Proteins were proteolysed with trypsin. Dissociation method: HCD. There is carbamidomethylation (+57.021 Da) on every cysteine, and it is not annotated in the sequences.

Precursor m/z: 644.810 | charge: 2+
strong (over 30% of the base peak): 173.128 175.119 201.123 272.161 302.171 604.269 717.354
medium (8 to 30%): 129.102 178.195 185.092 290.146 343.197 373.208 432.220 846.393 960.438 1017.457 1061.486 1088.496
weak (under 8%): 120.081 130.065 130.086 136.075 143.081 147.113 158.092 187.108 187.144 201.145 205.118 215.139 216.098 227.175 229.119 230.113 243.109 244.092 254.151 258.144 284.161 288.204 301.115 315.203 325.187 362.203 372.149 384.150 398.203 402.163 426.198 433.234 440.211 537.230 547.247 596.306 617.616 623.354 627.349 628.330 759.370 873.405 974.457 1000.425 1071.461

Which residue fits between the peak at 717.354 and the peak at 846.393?
Observed 129.039, residue mass 129.043, matched to glutamate (E).

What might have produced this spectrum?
{"SLAGNELGDEGAR": "confident, 99%"}

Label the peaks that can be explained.
y1-NH3 at 158.092, a2 at 173.128, y1 at 175.119, b2 at 201.123, internal NE-CO at 216.098, internal AGN at 243.109, internal NE at 244.092, b3-H2O at 254.151, b3 at 272.161, internal GNE at 301.115, internal AGNE at 372.149, b5-NH3 at 426.198, y4 at 432.220, y5 at 547.247, y6 at 604.269, y7 at 717.354, y8 at 846.393, y9 at 960.438, y10-NH3 at 1000.425, y10 at 1017.457, y11-NH3 at 1071.461, y11 at 1088.496

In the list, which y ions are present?
y1, y4, y5, y6, y7, y8, y9, y10 and y11.

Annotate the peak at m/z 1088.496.
The ion observed at m/z 1088.496 is y11. It represents the last 11 residues (AGNELGDEGAR), charge 1+.

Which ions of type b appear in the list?
b2 and b3.

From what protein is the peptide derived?
Ribonuclease inhibitor (RNH1, P13489), residues 290 to 302.